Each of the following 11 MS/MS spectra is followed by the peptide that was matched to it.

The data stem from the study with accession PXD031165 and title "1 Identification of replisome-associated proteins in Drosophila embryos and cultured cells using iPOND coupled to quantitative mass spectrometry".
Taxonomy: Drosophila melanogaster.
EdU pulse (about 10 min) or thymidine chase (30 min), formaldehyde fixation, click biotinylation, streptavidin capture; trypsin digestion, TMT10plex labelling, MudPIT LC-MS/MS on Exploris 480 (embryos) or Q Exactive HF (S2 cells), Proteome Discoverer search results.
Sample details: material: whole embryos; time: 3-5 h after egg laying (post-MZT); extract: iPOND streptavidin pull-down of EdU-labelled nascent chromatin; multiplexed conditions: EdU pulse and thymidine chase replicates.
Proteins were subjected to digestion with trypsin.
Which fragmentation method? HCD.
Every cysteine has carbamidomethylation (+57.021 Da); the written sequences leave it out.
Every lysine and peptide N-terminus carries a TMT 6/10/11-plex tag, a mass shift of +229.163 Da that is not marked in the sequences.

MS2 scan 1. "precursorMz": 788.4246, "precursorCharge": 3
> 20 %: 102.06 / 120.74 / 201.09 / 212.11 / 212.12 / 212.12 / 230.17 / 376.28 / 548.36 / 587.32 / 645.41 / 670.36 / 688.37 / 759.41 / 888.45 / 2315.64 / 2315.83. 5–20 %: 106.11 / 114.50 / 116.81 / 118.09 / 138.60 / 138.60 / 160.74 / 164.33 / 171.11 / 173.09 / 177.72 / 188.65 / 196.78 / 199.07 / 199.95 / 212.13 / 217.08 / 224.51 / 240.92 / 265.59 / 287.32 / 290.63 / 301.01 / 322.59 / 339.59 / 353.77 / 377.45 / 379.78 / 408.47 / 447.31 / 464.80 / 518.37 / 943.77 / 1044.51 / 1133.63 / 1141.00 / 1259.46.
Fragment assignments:
102.06  imm E
230.17  tag ion
376.28  y(1)
447.31  y(2)
548.36  y(3)
587.32  b(3)
645.41  y(4)
670.36  b(4)-H2O
688.37  b(4)
759.41  b(5)
888.45  b(6)
1044.51  b(8)-H2O
Rank 1: DELTAESSSEVVELPTAK [probable]
PTMs: only the fixed ones; Monoisotopic mass: 2362.2521 Da; Intensity explained: 43%; Order not fixed by the main ion series: D1-L3, S7-L14

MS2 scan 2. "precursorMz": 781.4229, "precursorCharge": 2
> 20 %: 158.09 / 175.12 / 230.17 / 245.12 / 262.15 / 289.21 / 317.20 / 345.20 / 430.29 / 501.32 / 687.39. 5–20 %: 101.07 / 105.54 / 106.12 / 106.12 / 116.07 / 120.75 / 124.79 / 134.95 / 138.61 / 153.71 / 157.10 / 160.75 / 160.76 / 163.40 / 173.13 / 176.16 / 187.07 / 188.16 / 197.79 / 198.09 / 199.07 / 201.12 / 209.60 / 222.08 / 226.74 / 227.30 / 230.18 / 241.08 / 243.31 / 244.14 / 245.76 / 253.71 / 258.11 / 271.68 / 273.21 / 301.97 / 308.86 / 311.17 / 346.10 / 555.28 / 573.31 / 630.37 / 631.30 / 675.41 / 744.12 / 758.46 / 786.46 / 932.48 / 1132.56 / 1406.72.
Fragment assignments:
101.07  imm Q
157.10  internal GV
158.09  y(1)-NH3
173.13  internal SL-CO
175.12  y(1)
187.07  internal EG
201.12  internal SL
230.17  tag ion
244.14  y(2)-H2O
245.12  y(2)-NH3
258.11  internal AEG
262.15  y(2)
289.21  a(1)
317.20  b(1)
430.29  b(2)
501.32  b(3)
630.37  b(4)
631.30  y(6)-NH3
687.39  b(5)
758.46  a(6)
786.46  b(6)
932.48  y(9)
1132.56  y(11)
Rank 1: SLAEGVQSLGESR [confident]
PTMs: only the fixed ones; Monoisotopic mass: 1560.8310 Da; Intensity explained: 60%; Source protein: EG:BACR25B3.9 protein (Klp3A, Q9XZ29); Order not fixed by the main ion series: Q7-E11

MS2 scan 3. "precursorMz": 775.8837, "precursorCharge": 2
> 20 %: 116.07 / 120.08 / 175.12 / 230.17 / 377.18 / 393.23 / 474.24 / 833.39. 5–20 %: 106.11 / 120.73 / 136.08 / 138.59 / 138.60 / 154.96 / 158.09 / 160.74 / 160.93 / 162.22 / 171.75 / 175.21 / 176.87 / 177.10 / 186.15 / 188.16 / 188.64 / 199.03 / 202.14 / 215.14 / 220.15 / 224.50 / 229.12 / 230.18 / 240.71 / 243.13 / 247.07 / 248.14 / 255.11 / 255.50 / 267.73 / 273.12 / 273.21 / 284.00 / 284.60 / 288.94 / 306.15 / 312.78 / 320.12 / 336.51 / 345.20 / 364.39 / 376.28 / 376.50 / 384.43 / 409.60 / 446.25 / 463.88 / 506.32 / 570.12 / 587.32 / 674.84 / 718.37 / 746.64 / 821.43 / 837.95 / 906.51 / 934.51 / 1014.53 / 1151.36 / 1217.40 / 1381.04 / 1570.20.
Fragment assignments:
158.09  y(1)-NH3
175.12  y(1)
230.17  tag ion
273.12  y(2)-NH3
345.20  b(1)
377.18  y(3)
446.25  a(2)
474.24  b(2)
587.32  b(3)
833.39  b(5)
Rank 1: DEIMDIIDSDR [confident]
PTMs: only the fixed ones; Monoisotopic mass: 1549.7497 Da; Intensity explained: 35%; Source protein: FACT complex subunit spt16 (dre4, Q8IRG6); Order not fixed by the main ion series: M4-D5, I6-D8, S9-D10

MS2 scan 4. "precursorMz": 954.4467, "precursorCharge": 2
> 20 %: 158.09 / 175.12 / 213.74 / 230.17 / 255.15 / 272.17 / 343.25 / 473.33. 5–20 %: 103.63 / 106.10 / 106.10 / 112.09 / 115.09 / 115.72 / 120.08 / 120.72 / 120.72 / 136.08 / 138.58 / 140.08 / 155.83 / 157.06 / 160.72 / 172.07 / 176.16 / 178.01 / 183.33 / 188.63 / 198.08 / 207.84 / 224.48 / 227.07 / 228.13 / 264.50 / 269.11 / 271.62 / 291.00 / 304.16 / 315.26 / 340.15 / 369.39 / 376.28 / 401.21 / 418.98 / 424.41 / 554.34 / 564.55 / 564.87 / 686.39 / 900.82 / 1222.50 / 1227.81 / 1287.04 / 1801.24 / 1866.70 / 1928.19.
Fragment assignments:
112.09  imm R-NH3
120.08  imm F
158.09  y(1)-NH3
175.12  y(1)
230.17  tag ion
255.15  y(2)-NH3
272.17  y(2)
315.26  a(1)
343.25  b(1)
401.21  y(3)
686.39  b(4)
1222.50  y(10)
Rank 1: IVEDNFSNDEDEPR [probable]
PTMs: only the fixed ones; Monoisotopic mass: 1906.8748 Da; Intensity explained: 40%; Source protein: Lysine-specific demethylase 5 (Kdm5, Q9VMJ7); Order not fixed by the main ion series: V2-D4, N5-D11

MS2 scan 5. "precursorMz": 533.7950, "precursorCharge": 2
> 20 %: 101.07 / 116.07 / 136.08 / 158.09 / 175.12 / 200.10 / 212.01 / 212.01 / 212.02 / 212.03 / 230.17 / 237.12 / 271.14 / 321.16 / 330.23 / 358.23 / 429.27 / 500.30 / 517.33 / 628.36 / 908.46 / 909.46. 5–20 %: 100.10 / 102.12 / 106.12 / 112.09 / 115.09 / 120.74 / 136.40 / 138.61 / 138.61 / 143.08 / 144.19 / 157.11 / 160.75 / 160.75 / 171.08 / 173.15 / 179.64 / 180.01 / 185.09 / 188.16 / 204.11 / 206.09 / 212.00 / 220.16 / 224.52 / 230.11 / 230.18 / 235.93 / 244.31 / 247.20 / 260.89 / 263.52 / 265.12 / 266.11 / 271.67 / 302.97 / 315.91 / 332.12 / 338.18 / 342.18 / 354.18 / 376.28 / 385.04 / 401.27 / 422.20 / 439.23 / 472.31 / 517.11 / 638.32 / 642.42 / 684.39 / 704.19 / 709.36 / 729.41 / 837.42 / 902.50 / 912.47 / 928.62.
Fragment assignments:
101.07  imm Q
112.09  imm R-NH3
115.09  internal AA-CO
136.08  imm Y
143.08  internal AA
157.11  y(1)-H2O
158.09  y(1)-NH3
175.12  y(1)
200.10  internal AQ
230.11  internal QT
230.17  tag ion
237.12  internal TY-CO
265.12  internal TY
271.14  internal AAQ
321.16  y(2)-NH3
330.23  a(1)
338.18  y(2)
358.23  b(1)
401.27  a(2)
422.20  y(3)-NH3
429.27  b(2)
439.23  y(3)
472.31  a(3)
500.30  b(3)
628.36  b(4)
638.32  y(5)
709.36  y(6)
729.41  b(5)
Rank 1: QAAQTYR [confident]
PTMs: only the fixed ones; Monoisotopic mass: 1065.5770 Da; Intensity explained: 57%; Source protein: Uridine 5'-monophosphate synthase (r-l, Q01637); Order not fixed by the main ion series: none

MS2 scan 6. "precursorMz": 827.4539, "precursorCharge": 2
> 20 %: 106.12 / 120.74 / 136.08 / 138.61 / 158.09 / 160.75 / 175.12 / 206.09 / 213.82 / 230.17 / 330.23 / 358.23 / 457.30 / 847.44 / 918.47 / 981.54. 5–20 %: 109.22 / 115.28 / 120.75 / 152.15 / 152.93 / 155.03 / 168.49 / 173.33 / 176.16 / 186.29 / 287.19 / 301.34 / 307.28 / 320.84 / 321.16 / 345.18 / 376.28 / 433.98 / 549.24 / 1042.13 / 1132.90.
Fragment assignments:
136.08  imm Y
158.09  y(1)-NH3
175.12  y(1)
230.17  tag ion
321.16  y(2)-NH3
330.23  a(1)
345.18  internal SSAV
358.23  b(1)
457.30  b(2)
847.44  b(6)
918.47  b(7)
981.54  y(9)
Rank 1: QVTDSSAVVSIYR [confident]
PTMs: only the fixed ones; Monoisotopic mass: 1652.8936 Da; Intensity explained: 48%; Source protein: N(Alpha)-acetyltransferase 15/16, isoform A (Naa15-16, Q9VWI2); Order not fixed by the main ion series: T3-D4, V8-Y12

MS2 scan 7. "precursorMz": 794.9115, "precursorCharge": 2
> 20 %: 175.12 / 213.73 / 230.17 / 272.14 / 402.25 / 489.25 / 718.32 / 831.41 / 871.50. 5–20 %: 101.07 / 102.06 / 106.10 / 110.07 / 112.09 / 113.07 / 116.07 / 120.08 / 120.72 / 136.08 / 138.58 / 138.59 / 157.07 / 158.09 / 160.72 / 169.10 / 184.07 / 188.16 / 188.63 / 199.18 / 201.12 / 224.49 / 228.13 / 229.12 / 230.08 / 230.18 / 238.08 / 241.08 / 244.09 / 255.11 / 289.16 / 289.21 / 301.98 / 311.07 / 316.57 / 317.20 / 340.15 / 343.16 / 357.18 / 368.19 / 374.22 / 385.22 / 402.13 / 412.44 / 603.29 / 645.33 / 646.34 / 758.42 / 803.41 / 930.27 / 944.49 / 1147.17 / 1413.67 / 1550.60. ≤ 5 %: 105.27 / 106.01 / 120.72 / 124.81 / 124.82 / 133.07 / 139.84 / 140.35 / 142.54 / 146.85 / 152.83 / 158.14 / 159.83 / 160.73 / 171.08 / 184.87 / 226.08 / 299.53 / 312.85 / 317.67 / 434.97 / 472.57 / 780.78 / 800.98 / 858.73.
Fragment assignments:
101.07  imm Q
112.09  imm R-NH3
158.09  y(1)-NH3
175.12  y(1)
201.12  internal DL-CO
228.13  internal LN
229.12  internal DL
230.08  internal DN
230.17  tag ion
244.09  internal QD
272.14  y(2)-NH3
289.16  y(2)
289.21  a(1)
317.20  b(1)
343.16  internal NDL
357.18  internal LQD
374.22  b(2)
385.22  y(3)-NH3
402.13  internal GDND
402.25  y(3)
489.25  b(3)
603.29  b(4)
645.33  y(5)
718.32  b(5)
758.42  y(6)
803.41  a(6)
831.41  b(6)
871.50  y(7)
944.49  b(7)
Rank 1: SGDNDLLQDLNR [confident]
PTMs: only the fixed ones; Monoisotopic mass: 1587.8056 Da; Intensity explained: 60%; Order not fixed by the main ion series: Q8-D9

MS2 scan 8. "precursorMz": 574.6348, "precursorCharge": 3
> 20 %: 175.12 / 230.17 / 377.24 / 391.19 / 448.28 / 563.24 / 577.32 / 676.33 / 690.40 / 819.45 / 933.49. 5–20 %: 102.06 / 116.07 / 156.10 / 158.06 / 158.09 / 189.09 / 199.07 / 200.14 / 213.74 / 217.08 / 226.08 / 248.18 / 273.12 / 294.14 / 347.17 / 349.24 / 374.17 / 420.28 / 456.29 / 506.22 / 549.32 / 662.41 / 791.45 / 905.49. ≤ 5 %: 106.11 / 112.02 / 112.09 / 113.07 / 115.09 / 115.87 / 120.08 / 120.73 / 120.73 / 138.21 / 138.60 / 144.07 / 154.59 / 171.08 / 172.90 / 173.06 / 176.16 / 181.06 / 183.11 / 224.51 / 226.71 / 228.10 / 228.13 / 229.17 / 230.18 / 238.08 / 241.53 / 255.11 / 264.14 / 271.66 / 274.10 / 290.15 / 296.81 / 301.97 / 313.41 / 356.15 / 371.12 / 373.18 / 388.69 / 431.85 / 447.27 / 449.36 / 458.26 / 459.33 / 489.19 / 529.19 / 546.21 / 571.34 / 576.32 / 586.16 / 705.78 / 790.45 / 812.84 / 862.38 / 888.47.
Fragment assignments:
102.06  imm E
112.09  imm R-NH3
120.08  imm F
158.09  y(1)-NH3
173.06  internal GD
175.12  y(1)
189.09  internal DT-CO
199.07  internal DT-H2O
200.14  internal NL-CO
217.08  internal DT
228.13  internal NL
230.17  tag ion
273.12  y(2)-NH3
274.10  internal GDT
290.15  y(2)
349.24  a(1)
373.18  y(3)-H2O
374.17  y(3)-NH3
377.24  b(1)
391.19  y(3)
420.28  a(2)
448.28  b(2)
489.19  y(4)-NH3
506.22  y(4)
546.21  y(5)-NH3
549.32  a(3)
563.24  y(5)
577.32  b(3)
662.41  a(4)
676.33  y(6)
690.40  b(4)
791.45  a(5)
819.45  b(5)
905.49  a(6)
933.49  b(6)
Rank 1: FAELENLLGDTDR [confident]
PTMs: only the fixed ones; Monoisotopic mass: 1720.8835 Da; Intensity explained: 76%; Source protein: Protein crooked neck (crn, P17886); Order not fixed by the main ion series: none

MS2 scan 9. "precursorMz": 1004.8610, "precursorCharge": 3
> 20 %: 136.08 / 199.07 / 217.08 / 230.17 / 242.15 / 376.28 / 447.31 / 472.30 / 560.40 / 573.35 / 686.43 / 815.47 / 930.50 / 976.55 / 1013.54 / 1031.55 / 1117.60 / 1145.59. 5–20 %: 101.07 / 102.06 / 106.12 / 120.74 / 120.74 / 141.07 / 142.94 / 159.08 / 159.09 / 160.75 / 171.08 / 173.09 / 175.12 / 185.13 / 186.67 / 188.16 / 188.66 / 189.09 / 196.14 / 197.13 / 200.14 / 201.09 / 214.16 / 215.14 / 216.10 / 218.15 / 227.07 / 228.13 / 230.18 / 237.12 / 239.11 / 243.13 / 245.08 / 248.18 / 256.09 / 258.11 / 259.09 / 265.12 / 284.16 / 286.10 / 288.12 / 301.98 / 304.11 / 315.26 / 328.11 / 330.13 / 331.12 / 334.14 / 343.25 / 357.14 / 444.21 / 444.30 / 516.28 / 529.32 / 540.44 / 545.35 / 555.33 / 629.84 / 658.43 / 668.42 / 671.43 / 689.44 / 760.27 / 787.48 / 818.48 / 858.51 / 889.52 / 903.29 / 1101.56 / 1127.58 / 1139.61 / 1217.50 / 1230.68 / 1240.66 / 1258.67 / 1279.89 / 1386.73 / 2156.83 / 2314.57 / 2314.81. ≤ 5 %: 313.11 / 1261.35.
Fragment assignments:
101.07  imm Q
102.06  imm E
136.08  imm Y
141.07  internal AS-H2O
159.08  internal AS
173.09  internal AE-CO
185.13  internal LA
189.09  internal DT-CO
197.13  internal TL-H2O
199.07  internal DT-H2O
200.14  internal NL-CO
201.09  internal AE
214.16  internal LQ-CO
215.14  internal TL
216.10  internal TN
217.08  internal DT
227.07  internal ED-H2O
228.13  internal NL
230.17  tag ion
237.12  internal TY-CO
242.15  internal LQ
243.13  internal LE
245.08  internal ED
259.09  internal EE
265.12  internal TY
286.10  internal SDT-H2O
288.12  internal SAE
304.11  internal SDT
313.11  internal DTN-H2O
315.26  a(1)
330.13  internal AEE
331.12  internal DTN
343.25  b(1)
376.28  y(1)
444.21  internal DTNL
444.30  a(2)
447.31  y(2)
472.30  b(2)
545.35  a(3)
555.33  b(3)-H2O
560.40  y(3)
573.35  b(3)
658.43  a(4)
668.42  b(4)-H2O
671.43  y(4)-H2O
686.43  b(4)
689.44  y(4)
787.48  a(5)
815.47  b(5)
818.48  y(5)
889.52  y(6)
930.50  b(6)
976.55  y(7)
1013.54  b(7)-H2O
1031.55  b(7)
1117.60  a(8)
1127.58  b(8)-H2O
1139.61  y(8)
1145.59  b(8)
1230.68  a(9)
1240.66  y(9)
1258.67  b(9)
1386.73  b(10)
Rank 1: LETLEDTNLQLASDTYSAEELAK [confident]
PTMs: only the fixed ones; Monoisotopic mass: 3011.5592 Da; Intensity explained: 84%; Order not fixed by the main ion series: L11-D14

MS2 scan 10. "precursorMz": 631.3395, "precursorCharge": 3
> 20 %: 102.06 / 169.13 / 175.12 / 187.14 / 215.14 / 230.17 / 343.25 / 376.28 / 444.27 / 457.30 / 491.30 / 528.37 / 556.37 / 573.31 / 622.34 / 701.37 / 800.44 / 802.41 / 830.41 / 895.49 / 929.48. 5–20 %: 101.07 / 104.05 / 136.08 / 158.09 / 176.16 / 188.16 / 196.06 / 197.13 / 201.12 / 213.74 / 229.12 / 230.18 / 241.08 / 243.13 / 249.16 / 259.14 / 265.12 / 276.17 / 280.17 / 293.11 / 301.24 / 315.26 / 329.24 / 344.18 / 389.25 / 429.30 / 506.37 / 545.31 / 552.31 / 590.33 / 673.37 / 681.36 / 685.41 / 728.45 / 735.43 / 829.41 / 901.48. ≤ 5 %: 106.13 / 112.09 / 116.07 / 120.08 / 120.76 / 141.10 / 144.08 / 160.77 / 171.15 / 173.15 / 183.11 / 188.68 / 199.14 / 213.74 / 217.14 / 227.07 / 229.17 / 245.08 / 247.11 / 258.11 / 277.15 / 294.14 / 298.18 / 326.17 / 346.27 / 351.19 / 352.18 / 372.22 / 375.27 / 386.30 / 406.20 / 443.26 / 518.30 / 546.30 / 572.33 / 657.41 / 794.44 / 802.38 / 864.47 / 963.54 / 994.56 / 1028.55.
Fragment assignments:
101.07  imm Q
102.06  imm E
104.05  imm M
230.17  tag ion
301.24  a(1)
329.24  b(1)
376.28  y(1)
444.27  b(2)
491.30  y(2)
545.31  a(3)
573.31  b(3)
622.34  y(3)
673.37  a(4)
701.37  b(4)
735.43  y(4)
802.41  a(5)
830.41  b(5)
864.47  y(5)
901.48  a(6)
929.48  b(6)
963.54  y(6)
1028.55  b(7)
Rank 1: VDEQEVVEIMDK [confident]
PTMs: only the fixed ones; Monoisotopic mass: 1891.0014 Da; Intensity explained: 45%; Order not fixed by the main ion series: none

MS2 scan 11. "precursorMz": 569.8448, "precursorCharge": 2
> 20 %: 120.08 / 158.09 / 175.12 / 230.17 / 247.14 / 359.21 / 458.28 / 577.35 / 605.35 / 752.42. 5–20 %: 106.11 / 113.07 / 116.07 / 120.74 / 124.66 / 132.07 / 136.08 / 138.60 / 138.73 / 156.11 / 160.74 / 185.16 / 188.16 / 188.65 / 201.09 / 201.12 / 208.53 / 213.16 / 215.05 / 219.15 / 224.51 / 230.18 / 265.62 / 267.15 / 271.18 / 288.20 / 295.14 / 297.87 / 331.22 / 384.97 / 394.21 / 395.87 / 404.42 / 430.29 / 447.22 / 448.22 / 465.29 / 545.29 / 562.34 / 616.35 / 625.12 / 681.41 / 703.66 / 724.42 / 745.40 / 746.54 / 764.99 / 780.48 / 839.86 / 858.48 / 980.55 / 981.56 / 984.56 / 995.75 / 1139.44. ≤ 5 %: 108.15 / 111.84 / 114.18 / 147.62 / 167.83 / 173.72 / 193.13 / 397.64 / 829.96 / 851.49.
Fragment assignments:
120.08  imm F
158.09  y(1)-NH3
175.12  y(1)
185.16  internal VI-CO
213.16  internal VI
219.15  internal VF-CO
230.17  tag ion
247.14  internal VF
267.15  internal FF-CO
271.18  y(2)-NH3
288.20  y(2)
295.14  internal FF
331.22  a(1)
359.21  b(1)
394.21  internal VFF
430.29  a(2)
458.28  b(2)
577.35  a(3)
605.35  b(3)
681.41  y(5)
724.42  a(4)
752.42  b(4)
780.48  y(6)
851.49  b(5)
Rank 1: EVFFVIR [confident]
PTMs: only the fixed ones; Monoisotopic mass: 1137.6749 Da; Intensity explained: 65%; Source protein: histone acetyltransferase (nej, M9MS40); Order not fixed by the main ion series: none